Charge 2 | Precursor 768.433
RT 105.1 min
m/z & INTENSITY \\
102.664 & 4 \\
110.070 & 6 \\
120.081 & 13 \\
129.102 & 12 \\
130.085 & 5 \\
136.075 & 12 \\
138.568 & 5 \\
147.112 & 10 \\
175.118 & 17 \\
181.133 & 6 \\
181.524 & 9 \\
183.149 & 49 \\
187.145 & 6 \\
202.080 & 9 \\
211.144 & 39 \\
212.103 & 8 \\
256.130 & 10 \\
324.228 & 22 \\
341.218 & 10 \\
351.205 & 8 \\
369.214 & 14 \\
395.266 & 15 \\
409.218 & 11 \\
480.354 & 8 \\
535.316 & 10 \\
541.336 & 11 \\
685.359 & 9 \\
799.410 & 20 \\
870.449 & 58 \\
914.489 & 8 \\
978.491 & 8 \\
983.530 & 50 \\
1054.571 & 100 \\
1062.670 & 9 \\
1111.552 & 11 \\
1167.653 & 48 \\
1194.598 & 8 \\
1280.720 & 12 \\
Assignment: SAPLIALANYIAYR, 0.99
Matched intensity: 77%
Cleavages seen: 9 of 13
Protein match: Geranylgeranyl diphosphate synthase (KIW84_042780, A0A9D4XGF5)
Position in protein: 353-366
Matched peaks:
* 1054.571 = y9
* 870.449 = y7
* 983.530 = y8
* 183.149 = internal PL-CO
* 1167.653 = y10
* 211.144 = internal PL
* 324.228 = internal PLI
* 799.410 = y6
* 175.118 = y1
* 395.266 = internal APLI
* 369.214 = b4
* 1280.720 = y11
* 136.075 = immonium Y
* 409.218 = y3
* 341.218 = a4
* 256.130 = b3
* 535.316 = b6-H2O
* 685.359 = y5
* 351.205 = b4-H2O

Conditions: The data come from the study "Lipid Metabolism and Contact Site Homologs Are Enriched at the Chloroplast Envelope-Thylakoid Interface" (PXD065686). The sample derives from Lathyrus oleraceus. Experimental condition: material: chloroplast membrane fraction; extract: sucrose gradient membrane fraction, in-gel tryptic digest. Peptides were produced with trypsin as the protease. Instrument for these spectra: Orbitrap Eclipse.